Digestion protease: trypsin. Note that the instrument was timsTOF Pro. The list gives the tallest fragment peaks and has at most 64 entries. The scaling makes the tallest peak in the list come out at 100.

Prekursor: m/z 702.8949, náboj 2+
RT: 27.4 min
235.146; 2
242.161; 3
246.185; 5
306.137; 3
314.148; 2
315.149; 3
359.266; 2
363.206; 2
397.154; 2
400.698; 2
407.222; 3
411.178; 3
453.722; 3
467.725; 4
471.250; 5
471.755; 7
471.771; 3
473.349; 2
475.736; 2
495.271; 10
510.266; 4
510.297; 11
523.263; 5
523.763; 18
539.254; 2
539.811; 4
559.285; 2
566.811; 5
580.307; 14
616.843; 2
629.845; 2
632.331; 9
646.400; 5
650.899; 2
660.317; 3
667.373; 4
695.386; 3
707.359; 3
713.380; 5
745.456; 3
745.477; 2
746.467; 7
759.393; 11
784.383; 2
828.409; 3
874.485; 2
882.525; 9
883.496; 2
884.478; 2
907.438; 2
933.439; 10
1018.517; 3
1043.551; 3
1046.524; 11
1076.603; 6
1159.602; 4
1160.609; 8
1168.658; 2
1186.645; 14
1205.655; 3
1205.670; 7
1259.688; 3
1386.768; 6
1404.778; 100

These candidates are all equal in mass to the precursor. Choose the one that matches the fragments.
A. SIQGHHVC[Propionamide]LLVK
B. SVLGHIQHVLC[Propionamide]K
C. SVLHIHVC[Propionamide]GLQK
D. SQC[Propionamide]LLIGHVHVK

The answer is A.

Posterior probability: 99%
Assigned peaks: 246.185 (y2); 359.266 (y3); 646.400 (y5); 745.456 (y6); 882.525 (y7); 510.297 (y8^2); 1076.603 (y9); 523.263 (b5); 660.317 (b6); 759.393 (b7); 933.439 (b8); 1046.524 (b9); 523.763 (b9^2); 1159.602 (b10); 580.307 (b10^2); 629.845 (b11^2); 495.271 (a5); 632.331 (a6); 1404.778 (precursor)